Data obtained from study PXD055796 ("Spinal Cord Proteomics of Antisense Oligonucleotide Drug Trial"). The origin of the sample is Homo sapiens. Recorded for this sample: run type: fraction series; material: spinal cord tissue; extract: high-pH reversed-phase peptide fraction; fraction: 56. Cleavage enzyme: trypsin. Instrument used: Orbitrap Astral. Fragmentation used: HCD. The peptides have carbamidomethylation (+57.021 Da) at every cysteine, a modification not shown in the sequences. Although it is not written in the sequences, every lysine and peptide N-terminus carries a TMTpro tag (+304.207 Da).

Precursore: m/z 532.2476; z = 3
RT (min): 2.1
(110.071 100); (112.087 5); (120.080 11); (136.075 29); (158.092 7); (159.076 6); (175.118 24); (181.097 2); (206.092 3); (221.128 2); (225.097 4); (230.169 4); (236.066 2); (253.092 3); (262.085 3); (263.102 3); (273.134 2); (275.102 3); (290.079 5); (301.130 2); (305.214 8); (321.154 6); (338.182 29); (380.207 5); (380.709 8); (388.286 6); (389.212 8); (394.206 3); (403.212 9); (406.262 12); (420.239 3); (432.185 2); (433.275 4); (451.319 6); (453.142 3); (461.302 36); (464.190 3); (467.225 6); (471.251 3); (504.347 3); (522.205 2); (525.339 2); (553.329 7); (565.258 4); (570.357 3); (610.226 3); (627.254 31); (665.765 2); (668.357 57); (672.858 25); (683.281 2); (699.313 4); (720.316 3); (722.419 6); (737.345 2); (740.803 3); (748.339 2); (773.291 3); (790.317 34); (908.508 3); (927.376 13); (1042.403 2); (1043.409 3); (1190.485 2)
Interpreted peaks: 175.118: y1; 338.182: y2; 467.225: y3; 627.254: y4; 790.317: y5; 927.376: y6; 464.190: y6(2+); 1042.403: y7; 406.262: b1; 553.329: b2; 668.357: b3; 403.212: b4(2+); 158.092: y1-NH3; 321.154: y2-NH3; 610.226: y4-NH3; 773.291: y5-NH3; 394.206: b4-H2O(2+); 525.339: a2; 225.097: internal-DH-CO; 253.092: internal-DH; 262.085: internal-CE-CO; 263.102: internal-FD; 273.134: internal-HY-CO; 290.079: internal-CE; 301.130: internal-HY; 453.142: internal-YCE; 110.071: imm. H; 112.087: imm. R-NH3; 120.080: imm. F; 136.075: imm. Y; 305.214: intact tag
Call: TFDHYCEYR
Match confidence: 0.99
Other possibilities: none
Modifications: only the fixed ones
Formula: C65[13C]7H100N16[15N]2O21S
Calculated mass: 1593.7207 Da
Mass error: +0.2 ppm
Share of listed intensity explained: 71%
Cleavages seen: 8 of 8
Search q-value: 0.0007
Source protein: Cytoplasmic dynein 1 heavy chain 1 (DYNC1H1, Q14204)
Residues: 2634-2642
Neutral mass: 1593.721 Da